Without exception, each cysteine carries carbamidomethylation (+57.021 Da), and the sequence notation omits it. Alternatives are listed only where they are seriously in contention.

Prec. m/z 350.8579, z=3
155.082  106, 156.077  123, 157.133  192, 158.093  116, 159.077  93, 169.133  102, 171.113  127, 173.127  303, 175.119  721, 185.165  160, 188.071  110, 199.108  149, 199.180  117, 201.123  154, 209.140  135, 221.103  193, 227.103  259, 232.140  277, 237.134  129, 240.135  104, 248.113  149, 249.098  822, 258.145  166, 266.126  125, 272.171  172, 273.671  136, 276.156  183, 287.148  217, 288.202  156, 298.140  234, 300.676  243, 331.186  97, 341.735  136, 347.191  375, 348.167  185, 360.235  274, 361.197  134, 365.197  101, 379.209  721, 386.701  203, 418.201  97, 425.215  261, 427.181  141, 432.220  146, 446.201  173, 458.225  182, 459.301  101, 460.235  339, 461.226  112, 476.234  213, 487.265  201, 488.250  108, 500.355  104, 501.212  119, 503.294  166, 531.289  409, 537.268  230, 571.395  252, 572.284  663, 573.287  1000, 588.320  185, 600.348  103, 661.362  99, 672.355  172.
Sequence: LQHVPEAEK, confident
Modifications: none
Calculated mass: 1049.5506 Da
Precursor mass error: +1.2 ppm
Share of listed intensity explained: 29%
Cleavages seen: 5 of 8
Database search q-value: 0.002
Precursor neutral mass: 1049.552 Da
Residues the ladder does not order: L1-H3, E8-K9
Peak identities:
258.145	y2-H2O
276.156	y2
287.148	y5++
298.140	int(PEA)
347.191	y3
361.197	b3-H2O
379.209	b3
427.181	int(PEAE)
458.225	y4-H2O
460.235	y8-H2O++
476.234	y4
573.287	y5
672.355	y6

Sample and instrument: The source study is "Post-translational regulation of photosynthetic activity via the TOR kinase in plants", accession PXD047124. The analysed material came from Nicotiana benthamiana. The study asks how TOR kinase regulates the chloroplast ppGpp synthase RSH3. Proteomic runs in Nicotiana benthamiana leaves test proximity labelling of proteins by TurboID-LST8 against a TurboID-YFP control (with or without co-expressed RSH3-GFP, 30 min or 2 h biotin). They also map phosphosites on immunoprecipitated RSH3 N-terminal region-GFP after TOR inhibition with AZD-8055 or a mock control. The sample was digested using trypsin. Acquired on Q Exactive with HCD.